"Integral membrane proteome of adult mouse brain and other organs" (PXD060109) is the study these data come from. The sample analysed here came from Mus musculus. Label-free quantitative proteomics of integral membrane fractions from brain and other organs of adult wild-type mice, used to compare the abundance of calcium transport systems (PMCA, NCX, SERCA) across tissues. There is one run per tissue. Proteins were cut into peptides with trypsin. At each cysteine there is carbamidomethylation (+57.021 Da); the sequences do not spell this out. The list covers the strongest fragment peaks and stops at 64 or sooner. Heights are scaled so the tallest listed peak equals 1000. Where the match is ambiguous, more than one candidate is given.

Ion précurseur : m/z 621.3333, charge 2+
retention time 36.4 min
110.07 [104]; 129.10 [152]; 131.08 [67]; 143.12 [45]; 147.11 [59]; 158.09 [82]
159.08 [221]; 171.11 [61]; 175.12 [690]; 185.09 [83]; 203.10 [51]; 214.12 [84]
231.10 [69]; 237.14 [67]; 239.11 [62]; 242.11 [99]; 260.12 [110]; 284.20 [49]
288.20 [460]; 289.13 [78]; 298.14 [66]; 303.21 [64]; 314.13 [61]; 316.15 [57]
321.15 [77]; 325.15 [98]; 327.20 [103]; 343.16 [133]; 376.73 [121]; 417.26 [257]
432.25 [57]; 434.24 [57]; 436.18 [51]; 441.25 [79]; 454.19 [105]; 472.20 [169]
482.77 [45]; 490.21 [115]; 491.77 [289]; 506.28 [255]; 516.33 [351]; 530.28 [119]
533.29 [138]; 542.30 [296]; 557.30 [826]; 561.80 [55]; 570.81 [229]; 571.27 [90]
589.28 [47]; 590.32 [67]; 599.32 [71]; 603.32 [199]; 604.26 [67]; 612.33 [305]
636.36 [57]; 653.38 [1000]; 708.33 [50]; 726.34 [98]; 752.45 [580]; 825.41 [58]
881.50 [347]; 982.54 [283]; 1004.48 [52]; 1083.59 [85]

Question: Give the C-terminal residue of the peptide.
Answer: Arginine, written R.

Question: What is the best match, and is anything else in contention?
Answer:
  TGTTEVHVNKR (99%)

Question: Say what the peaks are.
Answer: y5 = 653.38; y1 = 175.12; y6 = 752.45; y4 = 516.33; y7 = 881.50; prec-H2O++ = 612.33; y9++ = 542.30; y8++ = 491.77; y8 = 982.54; y3 = 417.26; y10++ = 570.81; b2 = 159.08; b5-H2O = 472.20; y9-H2O++ = 533.29; b4-H2O = 343.16; y6++ = 376.73; b5 = 490.21; b3 = 260.12; imm H = 110.07; y5++ = 327.20; b3-H2O = 242.11; b7 = 726.34; b6-H2O = 571.27; y9 = 1083.59; int VN = 214.12; int TT-H2O = 185.09; y1-NH3 = 158.09; y7++ = 441.25; int TE = 231.10; a2 = 131.08; int VH = 237.14; y2 = 303.21; b8 = 825.41; y7-H2O++ = 432.25; y5-NH3 = 636.36; y10-H2O++ = 561.80; int TT = 203.10; b7-H2O = 708.33; b6 = 589.28; y8-H2O++ = 482.77

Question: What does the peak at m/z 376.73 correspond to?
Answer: mz=376.73; ion=y6++; description=the last 6 residues (VHVNKR), charge 2+

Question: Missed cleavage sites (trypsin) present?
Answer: 1 missed: after K10.

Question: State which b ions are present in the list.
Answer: b2, b3, b5, b6, b7 and b8.

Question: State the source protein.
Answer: Collagen alpha-3(VI) chain (Col6a3, E9PWQ3), residues 627 to 637.